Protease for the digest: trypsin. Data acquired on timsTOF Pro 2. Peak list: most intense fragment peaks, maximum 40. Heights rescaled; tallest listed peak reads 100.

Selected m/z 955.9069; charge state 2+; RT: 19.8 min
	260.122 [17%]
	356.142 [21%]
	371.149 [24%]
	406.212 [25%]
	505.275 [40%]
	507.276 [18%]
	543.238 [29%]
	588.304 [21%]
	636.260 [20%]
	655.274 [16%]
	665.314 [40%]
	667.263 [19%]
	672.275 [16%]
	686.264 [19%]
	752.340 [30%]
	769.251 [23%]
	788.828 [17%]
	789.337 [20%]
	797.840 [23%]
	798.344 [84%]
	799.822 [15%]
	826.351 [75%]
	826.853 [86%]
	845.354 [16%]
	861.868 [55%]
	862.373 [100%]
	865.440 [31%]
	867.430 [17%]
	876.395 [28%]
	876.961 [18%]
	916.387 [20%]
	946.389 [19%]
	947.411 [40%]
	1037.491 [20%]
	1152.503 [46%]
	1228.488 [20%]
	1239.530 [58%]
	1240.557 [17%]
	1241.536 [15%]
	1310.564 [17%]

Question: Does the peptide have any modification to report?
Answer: Yes: carbamidomethylation on C14 and carbamidomethylation on C16.

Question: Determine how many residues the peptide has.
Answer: It contains 18 residues.

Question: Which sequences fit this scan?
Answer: TSAGPEESDGDLSC(+57.02)VC(+57.02)VK (confidence 0.99)

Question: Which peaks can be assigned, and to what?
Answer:
m/z 406.212: y3
m/z 505.275: y4
m/z 665.314: y5
m/z 752.340: y6
m/z 865.440: y7
m/z 1037.491: y9
m/z 1152.503: y10
m/z 1239.530: y11
m/z 797.840: y14(2+)
m/z 826.351: y15(2+)
m/z 861.868: y16(2+)
m/z 260.122: b3
m/z 543.238: b6
m/z 672.275: b7
m/z 788.828: y14-H2O(2+)
m/z 789.337: y14-NH3(2+)
m/z 1228.488: b13-H2O
m/z 947.411: parent-NH3(2+)
m/z 826.853: y15(2+)+i
m/z 862.373: y16(2+)+i

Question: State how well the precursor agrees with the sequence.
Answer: A theoretical m/z of 955.9090 puts the error at -2.2 ppm.

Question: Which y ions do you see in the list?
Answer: y3, y4, y5, y6, y7, y9, y10, y11, y14, y15 and y16.

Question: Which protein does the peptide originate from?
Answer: Platelet factor 4 (Pf4, Q9Z126), residues 31 to 48.

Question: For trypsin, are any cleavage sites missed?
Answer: None.